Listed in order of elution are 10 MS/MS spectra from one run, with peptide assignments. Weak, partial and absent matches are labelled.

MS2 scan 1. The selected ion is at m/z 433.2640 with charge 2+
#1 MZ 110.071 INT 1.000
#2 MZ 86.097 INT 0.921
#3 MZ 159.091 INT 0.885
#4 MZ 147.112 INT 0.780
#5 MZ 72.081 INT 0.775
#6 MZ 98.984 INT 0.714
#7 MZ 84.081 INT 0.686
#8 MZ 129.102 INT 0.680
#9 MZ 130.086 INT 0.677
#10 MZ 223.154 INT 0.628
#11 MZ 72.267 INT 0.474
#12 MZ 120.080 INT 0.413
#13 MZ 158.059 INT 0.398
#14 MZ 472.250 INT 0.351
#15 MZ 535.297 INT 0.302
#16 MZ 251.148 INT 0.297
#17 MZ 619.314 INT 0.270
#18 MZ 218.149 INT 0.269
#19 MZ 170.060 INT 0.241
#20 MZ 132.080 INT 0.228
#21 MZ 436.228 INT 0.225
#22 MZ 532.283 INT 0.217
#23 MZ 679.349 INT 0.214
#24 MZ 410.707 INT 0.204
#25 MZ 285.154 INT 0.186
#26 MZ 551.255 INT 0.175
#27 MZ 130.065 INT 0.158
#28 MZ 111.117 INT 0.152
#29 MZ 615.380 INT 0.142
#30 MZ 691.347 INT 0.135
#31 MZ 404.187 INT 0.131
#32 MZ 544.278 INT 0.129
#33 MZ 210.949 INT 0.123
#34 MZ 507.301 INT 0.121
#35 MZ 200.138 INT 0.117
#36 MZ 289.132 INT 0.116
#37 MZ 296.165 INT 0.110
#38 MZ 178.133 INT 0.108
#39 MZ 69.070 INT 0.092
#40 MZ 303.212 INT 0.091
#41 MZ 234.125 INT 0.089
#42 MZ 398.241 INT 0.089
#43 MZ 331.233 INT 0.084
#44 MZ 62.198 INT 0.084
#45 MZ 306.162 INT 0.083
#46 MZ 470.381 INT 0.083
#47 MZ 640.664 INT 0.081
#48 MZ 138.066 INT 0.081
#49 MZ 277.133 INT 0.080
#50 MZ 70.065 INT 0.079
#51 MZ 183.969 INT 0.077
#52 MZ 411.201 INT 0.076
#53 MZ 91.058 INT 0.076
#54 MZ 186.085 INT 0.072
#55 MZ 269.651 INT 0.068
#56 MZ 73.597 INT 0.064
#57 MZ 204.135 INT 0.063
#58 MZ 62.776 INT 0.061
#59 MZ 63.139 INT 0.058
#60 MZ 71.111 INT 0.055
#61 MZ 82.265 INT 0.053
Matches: {"HIANVLAK": 0.99}
Modifications: none | Bond coverage: 5 of 7 | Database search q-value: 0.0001 | Source protein: DNA ligase (ligA, A0A0K2GCN1) | Location: 555-562 | Precursor neutral mass: 864.513 Da | Stretches of unproven order: H1-I2, A3-N4
Peak identities:
| m/z | ion |
|---|---|
| 72.081 | immonium V |
| 84.081 | immonium K-NH3 |
| 86.097 | immonium L/I |
| 110.071 | immonium H |
| 129.102 | y1-H2O |
| 130.086 | y1-NH3 |
| 147.112 | y1 |
| 200.138 | y2-H2O |
| 218.149 | y2 |
| 223.154 | a2 |
| 251.148 | b2 |
| 285.154 | internal ANV |
| 331.233 | y3 |
| 398.241 | internal IANV |
| 436.228 | b4 |
| 507.301 | a5 |
| 535.297 | b5 |
| 615.380 | y6 |

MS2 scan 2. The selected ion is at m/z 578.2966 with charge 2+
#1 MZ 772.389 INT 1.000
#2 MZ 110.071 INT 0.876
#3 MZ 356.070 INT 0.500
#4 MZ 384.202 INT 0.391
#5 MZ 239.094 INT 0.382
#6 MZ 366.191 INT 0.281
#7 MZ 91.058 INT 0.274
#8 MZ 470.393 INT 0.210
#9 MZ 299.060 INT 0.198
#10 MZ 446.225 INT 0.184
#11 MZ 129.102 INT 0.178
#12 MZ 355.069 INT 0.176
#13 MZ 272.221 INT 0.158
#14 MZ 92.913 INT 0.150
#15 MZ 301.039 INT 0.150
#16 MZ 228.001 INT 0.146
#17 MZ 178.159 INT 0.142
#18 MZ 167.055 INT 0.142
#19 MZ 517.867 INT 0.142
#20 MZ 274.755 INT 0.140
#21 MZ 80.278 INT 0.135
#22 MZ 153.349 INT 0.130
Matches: {"FVHPQGVESR": 0.60, "something else": 0.40}
Precursor neutral mass: 1154.579 Da
Peak identities:
| m/z | ion |
|---|---|
| 110.071 | immonium H |
| 366.191 | b3-H2O |
| 384.202 | b3 |
| 446.225 | y8-H2O²⁺ |
| 772.389 | y7 |

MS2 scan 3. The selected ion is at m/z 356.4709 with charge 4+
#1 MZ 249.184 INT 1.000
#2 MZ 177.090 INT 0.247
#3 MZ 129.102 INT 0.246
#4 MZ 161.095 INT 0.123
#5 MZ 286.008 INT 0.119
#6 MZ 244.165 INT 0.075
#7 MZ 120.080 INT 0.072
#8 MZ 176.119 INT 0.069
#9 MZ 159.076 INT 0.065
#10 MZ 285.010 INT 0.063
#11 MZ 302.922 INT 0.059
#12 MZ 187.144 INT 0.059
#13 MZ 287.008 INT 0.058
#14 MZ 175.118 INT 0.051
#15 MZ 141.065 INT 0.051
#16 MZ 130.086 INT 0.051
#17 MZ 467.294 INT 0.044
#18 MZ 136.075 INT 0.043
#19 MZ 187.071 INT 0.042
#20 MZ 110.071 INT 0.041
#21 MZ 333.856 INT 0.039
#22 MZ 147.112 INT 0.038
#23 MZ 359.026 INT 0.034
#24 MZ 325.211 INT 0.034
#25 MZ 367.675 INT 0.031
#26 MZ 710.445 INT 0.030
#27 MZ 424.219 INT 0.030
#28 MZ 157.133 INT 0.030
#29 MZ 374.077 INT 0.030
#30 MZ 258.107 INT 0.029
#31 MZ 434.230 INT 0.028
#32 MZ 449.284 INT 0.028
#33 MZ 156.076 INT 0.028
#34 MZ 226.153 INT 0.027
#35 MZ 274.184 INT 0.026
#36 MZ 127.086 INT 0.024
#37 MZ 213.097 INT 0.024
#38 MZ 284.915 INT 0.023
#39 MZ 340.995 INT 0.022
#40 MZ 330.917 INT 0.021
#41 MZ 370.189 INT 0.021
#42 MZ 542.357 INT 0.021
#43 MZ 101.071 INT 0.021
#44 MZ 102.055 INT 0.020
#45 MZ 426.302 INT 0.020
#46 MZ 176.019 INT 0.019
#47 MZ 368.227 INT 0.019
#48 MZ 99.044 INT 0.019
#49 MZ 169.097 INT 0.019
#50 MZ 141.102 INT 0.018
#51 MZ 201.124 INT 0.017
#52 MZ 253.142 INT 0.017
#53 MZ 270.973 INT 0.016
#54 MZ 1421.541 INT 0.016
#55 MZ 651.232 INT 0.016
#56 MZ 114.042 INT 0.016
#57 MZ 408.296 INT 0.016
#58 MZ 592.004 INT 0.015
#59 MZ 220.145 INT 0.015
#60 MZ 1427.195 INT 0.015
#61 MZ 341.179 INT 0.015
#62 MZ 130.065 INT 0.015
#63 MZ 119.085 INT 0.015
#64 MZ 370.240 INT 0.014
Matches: {"TGEALKIPAAKVPK": 0.90}
Modifications: none | Bond coverage: 5 of 13 | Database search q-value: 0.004 | Source protein: HU, DNA-binding transcriptional regulator, beta subunit (hupB, A0A0K2G735) | Location: 65-78 | Precursor neutral mass: 1421.854 Da | Stretches of unproven order: T1-G2, E3-I7, P8-A9, A10-V12
Peak identities:
| m/z | ion |
|---|---|
| 102.055 | immonium E |
| 129.102 | y1-H2O |
| 130.086 | y1-NH3 |
| 141.065 | b2-H2O |
| 147.112 | y1 |
| 159.076 | b2 |
| 226.153 | y2-H2O |
| 244.165 | y2 |
| 542.357 | y5 |
| 710.445 | y7 |

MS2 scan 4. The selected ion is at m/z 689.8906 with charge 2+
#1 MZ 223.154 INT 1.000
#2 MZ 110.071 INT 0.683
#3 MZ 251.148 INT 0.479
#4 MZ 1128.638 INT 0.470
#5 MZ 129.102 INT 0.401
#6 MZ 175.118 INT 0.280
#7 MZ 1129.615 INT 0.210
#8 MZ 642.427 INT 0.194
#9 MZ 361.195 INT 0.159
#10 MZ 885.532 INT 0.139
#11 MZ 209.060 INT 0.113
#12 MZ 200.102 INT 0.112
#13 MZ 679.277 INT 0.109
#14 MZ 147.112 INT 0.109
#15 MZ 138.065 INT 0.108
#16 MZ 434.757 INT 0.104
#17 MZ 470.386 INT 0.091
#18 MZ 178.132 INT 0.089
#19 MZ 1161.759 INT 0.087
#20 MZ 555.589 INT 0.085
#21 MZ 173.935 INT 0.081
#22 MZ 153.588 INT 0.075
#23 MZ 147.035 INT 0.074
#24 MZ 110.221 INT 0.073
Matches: {"HIQDKDLQLLR": 0.90}
Modifications: none | Bond coverage: 3 of 10 | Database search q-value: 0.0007 | Source protein: Pyridoxine 5'-phosphate synthase (pdxJ, A0A0K2GIY9) | Location: 50-60 | Precursor neutral mass: 1377.767 Da | Stretches of unproven order: H1-I2, Q3-D6, L7-L10
Peak identities:
| m/z | ion |
|---|---|
| 110.071 | immonium H |
| 175.118 | y1 |
| 223.154 | a2 |
| 251.148 | b2 |
| 361.195 | b3-H2O |
| 642.427 | y5 |
| 1128.638 | y9 |

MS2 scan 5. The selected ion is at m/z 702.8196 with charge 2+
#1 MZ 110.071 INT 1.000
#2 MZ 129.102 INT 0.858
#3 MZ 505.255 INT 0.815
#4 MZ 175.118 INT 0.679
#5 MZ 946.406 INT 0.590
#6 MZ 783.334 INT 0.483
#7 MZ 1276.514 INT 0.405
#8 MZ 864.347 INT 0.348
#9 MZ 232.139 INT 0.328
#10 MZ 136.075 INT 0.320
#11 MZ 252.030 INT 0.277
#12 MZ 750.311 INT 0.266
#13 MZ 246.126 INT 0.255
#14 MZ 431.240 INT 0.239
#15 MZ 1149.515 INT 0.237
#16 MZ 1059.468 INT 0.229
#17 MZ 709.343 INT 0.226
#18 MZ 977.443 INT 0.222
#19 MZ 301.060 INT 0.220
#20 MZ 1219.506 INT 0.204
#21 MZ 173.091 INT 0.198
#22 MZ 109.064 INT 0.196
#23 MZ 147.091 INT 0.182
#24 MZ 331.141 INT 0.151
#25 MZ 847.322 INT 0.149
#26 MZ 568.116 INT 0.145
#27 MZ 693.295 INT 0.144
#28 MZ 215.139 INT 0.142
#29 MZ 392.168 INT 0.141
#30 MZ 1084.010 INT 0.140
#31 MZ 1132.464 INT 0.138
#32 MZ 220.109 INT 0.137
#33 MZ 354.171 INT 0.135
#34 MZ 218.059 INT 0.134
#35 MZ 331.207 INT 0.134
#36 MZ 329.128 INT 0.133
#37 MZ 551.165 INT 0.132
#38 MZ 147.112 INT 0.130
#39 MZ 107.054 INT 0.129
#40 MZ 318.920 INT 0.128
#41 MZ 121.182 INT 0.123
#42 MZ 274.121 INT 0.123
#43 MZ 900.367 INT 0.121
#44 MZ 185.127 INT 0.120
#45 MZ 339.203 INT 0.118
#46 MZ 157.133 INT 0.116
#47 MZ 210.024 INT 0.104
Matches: {"KGC(cam)LYYDLGC(cam)R": 0.99}
Modifications: carbamidomethylation on C3 and carbamidomethylation on C10 | Bond coverage: 8 of 10 | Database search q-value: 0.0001 | Source protein: Putative NiFe hydrogenase small subunit (hupS, A0A088NA13) | Location: 222-232 | Precursor neutral mass: 1403.625 Da | Stretches of unproven order: Y6-D7, G9-C10
Peak identities:
| m/z | ion |
|---|---|
| 136.075 | immonium Y |
| 175.118 | y1 |
| 329.128 | b3-NH3 |
| 331.141 | internal GC(cam)L |
| 392.168 | y3 |
| 505.255 | y4 |
| 783.334 | y6 |
| 946.406 | y7 |
| 1059.468 | y8 |
| 1219.506 | y9 |
| 1276.514 | y10 |

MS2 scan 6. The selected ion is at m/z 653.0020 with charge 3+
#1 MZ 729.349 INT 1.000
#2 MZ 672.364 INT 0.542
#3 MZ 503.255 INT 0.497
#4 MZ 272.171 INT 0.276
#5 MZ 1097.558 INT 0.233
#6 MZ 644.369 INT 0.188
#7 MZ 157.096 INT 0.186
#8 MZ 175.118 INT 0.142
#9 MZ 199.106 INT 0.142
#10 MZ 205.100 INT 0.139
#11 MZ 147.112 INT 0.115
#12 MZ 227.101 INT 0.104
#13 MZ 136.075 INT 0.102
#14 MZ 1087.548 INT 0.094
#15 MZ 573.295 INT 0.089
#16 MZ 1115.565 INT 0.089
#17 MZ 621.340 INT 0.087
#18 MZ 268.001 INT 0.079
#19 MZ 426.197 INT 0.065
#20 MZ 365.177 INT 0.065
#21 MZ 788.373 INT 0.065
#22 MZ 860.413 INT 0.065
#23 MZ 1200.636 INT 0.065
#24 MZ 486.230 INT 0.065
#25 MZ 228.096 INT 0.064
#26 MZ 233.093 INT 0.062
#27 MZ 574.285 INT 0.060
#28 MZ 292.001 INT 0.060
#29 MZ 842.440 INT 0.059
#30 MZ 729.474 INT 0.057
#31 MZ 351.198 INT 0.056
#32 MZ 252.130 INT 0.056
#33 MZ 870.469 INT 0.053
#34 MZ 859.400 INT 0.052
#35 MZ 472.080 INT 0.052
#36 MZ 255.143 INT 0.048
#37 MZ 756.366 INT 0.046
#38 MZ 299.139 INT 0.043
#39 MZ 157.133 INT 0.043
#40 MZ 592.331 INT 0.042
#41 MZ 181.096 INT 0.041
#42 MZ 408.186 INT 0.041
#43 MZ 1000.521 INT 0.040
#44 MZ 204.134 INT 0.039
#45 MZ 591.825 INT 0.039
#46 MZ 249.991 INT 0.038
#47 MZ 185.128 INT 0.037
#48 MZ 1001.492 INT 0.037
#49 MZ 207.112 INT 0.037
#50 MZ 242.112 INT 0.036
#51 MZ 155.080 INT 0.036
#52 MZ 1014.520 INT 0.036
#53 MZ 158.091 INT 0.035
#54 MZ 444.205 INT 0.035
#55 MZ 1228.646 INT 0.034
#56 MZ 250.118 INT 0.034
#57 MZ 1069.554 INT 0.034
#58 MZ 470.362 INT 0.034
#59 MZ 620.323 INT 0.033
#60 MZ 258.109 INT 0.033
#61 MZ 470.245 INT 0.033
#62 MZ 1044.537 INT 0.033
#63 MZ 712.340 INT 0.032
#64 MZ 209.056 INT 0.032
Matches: {"RLESSVPTSGTLPEPGSSR": 0.99}
Modifications: none | Bond coverage: 8 of 18 | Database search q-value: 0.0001 | Source protein: Uncharacterized protein (NITMOv2_4758, A0A0K2GKH1) | Location: 208-226 | Precursor neutral mass: 1955.984 Da | Stretches of unproven order: R1-S5, P7-T8, S9-G10, P13-E14, P15-S18
Peak identities:
| m/z | ion |
|---|---|
| 155.080 | internal PG |
| 158.091 | y1-NH3 |
| 175.118 | y1 |
| 181.096 | internal PT-H2O |
| 199.106 | internal PT |
| 227.101 | internal PE |
| 242.112 | internal PGS |
| 252.130 | y5²⁺ |
| 365.177 | y7²⁺ |
| 444.205 | internal PTSGT |
| 470.245 | b9-H2O²⁺ |
| 486.230 | y5-NH3 |
| 503.255 | y5 |
| 573.295 | b5 |
| 644.369 | a6 |
| 672.364 | b6 |
| 729.349 | y7 |
| 842.440 | y8 |
| 870.469 | b8 |
| 1014.520 | b10 |
| 1087.548 | y11 |
| 1097.558 | b11-H2O |
| 1115.565 | b11 |
| 1228.646 | b12 |

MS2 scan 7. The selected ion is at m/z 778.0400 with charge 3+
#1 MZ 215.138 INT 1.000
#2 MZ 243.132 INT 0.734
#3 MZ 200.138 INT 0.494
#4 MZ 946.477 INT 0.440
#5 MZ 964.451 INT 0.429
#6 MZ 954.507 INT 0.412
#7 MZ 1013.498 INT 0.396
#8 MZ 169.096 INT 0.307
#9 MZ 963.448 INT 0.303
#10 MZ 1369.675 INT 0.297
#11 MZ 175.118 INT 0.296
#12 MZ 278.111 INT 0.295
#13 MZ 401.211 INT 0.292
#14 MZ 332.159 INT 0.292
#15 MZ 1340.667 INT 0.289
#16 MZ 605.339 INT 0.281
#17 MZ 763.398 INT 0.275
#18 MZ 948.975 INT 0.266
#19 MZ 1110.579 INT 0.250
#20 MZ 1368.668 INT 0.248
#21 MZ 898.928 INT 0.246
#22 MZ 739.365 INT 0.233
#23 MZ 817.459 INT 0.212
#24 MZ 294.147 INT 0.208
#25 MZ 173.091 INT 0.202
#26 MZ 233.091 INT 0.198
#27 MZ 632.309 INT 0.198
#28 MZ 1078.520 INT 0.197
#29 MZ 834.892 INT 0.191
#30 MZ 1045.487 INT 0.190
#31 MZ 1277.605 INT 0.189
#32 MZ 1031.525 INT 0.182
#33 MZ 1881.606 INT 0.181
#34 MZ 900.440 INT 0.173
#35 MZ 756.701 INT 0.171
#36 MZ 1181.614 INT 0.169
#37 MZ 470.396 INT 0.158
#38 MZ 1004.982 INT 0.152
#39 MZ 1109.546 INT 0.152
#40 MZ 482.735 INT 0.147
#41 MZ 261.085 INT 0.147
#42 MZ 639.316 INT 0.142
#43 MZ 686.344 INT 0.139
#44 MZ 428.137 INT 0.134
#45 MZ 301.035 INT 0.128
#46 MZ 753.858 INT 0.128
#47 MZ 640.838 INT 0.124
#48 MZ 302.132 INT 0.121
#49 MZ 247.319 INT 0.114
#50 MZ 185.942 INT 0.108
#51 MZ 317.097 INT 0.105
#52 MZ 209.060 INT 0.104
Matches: {"LEESQSRPEGALAHYQELM(ox)K": 0.90}
Modifications: oxidation on M19 | Bond coverage: 6 of 19 | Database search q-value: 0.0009 | Source protein: Uncharacterized protein (NITMOv2_3779, A0A0K2GGT6) | Location: 195-214 | Precursor neutral mass: 2331.098 Da | Stretches of unproven order: L1-E2, E3-A13, H14-Y15, M19-K20
Peak identities:
| m/z | ion |
|---|---|
| 215.138 | a2 |
| 243.132 | b2 |
| 294.147 | y2 |
| 482.735 | y7²⁺ |
| 763.398 | y6-CH4SO |
| 834.892 | b15²⁺ |
| 898.928 | b16²⁺ |
| 963.448 | b17²⁺ |
| 964.451 | y7 |
| 1013.498 | y18-CH4SO²⁺ |
| 1045.487 | y18²⁺ |
| 1340.667 | a13 |
| 1368.668 | b13 |
| 1369.675 | b13 iso1 |

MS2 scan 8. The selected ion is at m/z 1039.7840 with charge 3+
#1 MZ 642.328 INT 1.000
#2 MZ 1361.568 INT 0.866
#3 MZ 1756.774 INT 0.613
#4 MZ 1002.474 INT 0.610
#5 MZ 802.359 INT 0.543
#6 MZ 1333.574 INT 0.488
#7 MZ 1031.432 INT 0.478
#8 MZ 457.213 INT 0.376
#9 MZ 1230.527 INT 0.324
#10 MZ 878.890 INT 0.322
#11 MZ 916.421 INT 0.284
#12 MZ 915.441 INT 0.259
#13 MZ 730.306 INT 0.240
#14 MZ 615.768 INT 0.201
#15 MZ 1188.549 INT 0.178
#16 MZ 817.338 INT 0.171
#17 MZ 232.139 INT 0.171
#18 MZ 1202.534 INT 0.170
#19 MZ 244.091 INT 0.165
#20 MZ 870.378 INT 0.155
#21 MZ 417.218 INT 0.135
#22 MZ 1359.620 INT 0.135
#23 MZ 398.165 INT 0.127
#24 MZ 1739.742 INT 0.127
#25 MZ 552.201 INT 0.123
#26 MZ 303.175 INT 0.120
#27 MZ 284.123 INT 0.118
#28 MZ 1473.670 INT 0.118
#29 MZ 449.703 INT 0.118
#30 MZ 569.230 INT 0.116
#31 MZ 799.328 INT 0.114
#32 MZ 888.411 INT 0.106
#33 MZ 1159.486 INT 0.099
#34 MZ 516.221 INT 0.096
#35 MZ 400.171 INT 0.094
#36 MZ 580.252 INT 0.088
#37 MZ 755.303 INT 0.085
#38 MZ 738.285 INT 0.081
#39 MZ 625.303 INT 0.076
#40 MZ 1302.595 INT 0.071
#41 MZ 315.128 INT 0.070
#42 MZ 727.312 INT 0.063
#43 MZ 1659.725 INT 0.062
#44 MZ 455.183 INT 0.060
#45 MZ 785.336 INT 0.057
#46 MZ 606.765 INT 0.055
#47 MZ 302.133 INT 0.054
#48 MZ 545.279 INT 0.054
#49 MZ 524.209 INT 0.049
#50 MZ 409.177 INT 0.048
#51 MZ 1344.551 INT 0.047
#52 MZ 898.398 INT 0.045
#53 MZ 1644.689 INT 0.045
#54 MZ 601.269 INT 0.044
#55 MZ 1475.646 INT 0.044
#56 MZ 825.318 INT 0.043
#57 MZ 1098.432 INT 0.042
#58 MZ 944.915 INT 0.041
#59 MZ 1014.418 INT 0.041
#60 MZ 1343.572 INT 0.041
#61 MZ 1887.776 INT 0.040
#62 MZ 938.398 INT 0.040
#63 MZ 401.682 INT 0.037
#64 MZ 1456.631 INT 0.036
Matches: {"RNADGSESVDQAMPGENGNWSLC(cam)PQNAGR": 0.99}
Modifications: carbamidomethylation on C23 | Bond coverage: 21 of 28 | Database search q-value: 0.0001 | Source protein: Plastocyanin-like domain-containing protein (NITMOv2_3660, A0A0K2GHG0) | Location: 703-731 | Precursor neutral mass: 3116.330 Da | Stretches of unproven order: R1-D4, G5-S6, V9-D10, G15-E16, G28-R29
Peak identities:
| m/z | ion |
|---|---|
| 232.139 | y2 |
| 244.091 | internal DQ |
| 284.123 | internal PGE |
| 302.133 | internal SVD |
| 303.175 | y3 |
| 315.128 | internal DQA |
| 398.165 | internal PGEN |
| 400.171 | b8-H2O²⁺ |
| 401.682 | y7²⁺ |
| 409.177 | b8²⁺ |
| 417.218 | y4 |
| 449.703 | b9-H2O²⁺ |
| 455.183 | internal PGENG |
| 457.213 | b4 |
| 516.221 | b10²⁺ |
| 545.279 | y5 |
| 569.230 | internal PGENGN |
| 580.252 | b11²⁺ |
| 601.269 | b6 |
| 606.765 | b12-H2O²⁺ |
| 615.768 | b12²⁺ |
| 625.303 | y6-NH3 |
| 642.328 | y6 |
| 730.306 | b7 |
| 785.336 | y7-NH3 |
| 799.328 | b8-H2O |
| 802.359 | y7 |
| 817.338 | b8 |
| 870.378 | y16-NH3²⁺ |
| 878.890 | y16²⁺ |
| 898.398 | b9-H2O |
| 915.441 | y8 |
| 1002.474 | y9 |
| 1014.418 | b10-NH3 |
| 1031.432 | b10 |
| 1159.486 | b11 |
| 1188.549 | y10 |
| 1202.534 | a12 |
| 1230.527 | b12 |
| 1302.595 | y11 |
| 1333.574 | a13 |
| 1343.572 | b13-H2O |
| 1344.551 | b13-NH3 |
| 1359.620 | y12 |
| 1361.568 | b13 |
| 1456.631 | y13-NH3 |
| 1473.670 | y13 |
| 1644.689 | b16 |
| 1659.725 | y15 |
| 1739.742 | y16-NH3 |
| 1756.774 | y16 |

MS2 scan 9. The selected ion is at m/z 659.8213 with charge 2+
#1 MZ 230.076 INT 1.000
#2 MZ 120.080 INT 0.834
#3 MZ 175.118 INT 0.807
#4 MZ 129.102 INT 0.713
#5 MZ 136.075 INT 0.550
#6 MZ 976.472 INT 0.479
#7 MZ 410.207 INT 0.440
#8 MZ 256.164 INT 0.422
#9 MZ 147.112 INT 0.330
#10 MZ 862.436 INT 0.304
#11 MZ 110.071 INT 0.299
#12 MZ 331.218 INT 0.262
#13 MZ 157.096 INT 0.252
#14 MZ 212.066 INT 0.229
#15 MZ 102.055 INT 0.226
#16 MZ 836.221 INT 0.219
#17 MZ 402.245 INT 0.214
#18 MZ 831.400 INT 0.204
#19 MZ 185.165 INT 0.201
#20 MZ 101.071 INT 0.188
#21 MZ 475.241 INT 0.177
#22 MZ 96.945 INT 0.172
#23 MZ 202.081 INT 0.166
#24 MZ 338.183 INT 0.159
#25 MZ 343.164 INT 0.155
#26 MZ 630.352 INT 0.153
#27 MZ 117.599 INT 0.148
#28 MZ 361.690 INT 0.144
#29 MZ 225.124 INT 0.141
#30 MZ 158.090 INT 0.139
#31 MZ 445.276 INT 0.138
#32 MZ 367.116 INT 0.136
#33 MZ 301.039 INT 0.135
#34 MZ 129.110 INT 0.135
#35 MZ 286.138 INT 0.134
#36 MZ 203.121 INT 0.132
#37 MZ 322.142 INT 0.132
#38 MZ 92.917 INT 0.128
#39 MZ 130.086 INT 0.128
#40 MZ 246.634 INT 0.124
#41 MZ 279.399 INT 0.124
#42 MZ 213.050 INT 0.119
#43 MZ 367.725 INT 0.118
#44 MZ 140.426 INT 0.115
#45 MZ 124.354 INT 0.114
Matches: {"DNINTMIDNLR": 0.99}
Modifications: none | Bond coverage: 6 of 10 | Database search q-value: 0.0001 | Source protein: histidine kinase (NITMOv2_2703, A0A0K2GE31) | Location: 1174-1184 | Precursor neutral mass: 1317.628 Da | Stretches of unproven order: D1-N2, T5-M6, I7-D8, N9-L10
Peak identities:
| m/z | ion |
|---|---|
| 158.090 | y1-NH3 |
| 175.118 | y1 |
| 202.081 | a2 |
| 212.066 | b2-H2O |
| 213.050 | b2-NH3 |
| 230.076 | b2 |
| 343.164 | b3 |
| 402.245 | y3 |
| 630.352 | y5 |
| 862.436 | y7 |
| 976.472 | y8 |

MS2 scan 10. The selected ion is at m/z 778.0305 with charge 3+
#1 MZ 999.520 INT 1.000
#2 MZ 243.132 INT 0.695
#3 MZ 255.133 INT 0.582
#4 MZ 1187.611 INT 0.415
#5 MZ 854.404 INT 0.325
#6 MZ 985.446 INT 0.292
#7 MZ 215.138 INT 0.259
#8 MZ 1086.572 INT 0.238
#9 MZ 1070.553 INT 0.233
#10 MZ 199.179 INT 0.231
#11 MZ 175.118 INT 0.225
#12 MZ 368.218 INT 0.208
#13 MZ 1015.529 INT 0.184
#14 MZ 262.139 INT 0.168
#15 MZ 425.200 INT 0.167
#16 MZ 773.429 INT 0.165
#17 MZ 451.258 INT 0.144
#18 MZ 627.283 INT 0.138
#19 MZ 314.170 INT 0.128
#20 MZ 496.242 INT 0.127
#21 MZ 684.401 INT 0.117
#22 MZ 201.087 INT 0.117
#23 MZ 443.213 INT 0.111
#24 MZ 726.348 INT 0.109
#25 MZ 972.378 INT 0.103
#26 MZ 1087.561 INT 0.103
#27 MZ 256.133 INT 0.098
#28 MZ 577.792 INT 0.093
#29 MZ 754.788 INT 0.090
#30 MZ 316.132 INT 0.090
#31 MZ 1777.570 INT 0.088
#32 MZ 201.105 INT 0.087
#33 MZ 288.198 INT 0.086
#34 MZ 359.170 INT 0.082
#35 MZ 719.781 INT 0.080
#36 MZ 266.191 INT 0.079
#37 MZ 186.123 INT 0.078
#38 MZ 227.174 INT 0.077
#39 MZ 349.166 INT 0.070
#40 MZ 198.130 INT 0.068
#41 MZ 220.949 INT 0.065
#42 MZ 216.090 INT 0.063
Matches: {"LLGKEEYGDENVMGAVMAYDK": 0.90}
Modifications: none | Bond coverage: 8 of 20 | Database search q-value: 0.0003 | Source protein: Uncharacterized protein (NITMOv2_0369, A0A0K2G791) | Location: 135-155 | Precursor neutral mass: 2331.070 Da | Stretches of unproven order: G3-V12, G14-A15, D20-K21
Peak identities:
| m/z | ion |
|---|---|
| 199.179 | a2 |
| 227.174 | b2 |
| 262.139 | y2 |
| 425.200 | y3 |
| 496.242 | y4 |
| 627.283 | y5 |
| 726.348 | y6 |
| 854.404 | y8 |
| 985.446 | y9 |

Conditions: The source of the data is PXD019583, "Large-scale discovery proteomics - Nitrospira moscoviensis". The origin of the sample is Nitrospira moscoviensis. Deep discovery proteomics of the nitrite-oxidizing bacterium Nitrospira moscoviensis grown on nitrite in a membrane bioreactor, to confirm expression of a genome-scale metabolic model. A soluble/whole-cell protein digest was split into 8 high pH reversed-phase fractions, and a membrane protein fraction was digested with five protease schemes; each was injected in duplicate. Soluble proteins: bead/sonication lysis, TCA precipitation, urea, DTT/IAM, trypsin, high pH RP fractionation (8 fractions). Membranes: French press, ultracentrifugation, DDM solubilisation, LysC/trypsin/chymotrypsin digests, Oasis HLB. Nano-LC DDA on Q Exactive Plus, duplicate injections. Proteins were proteolysed with trypsin.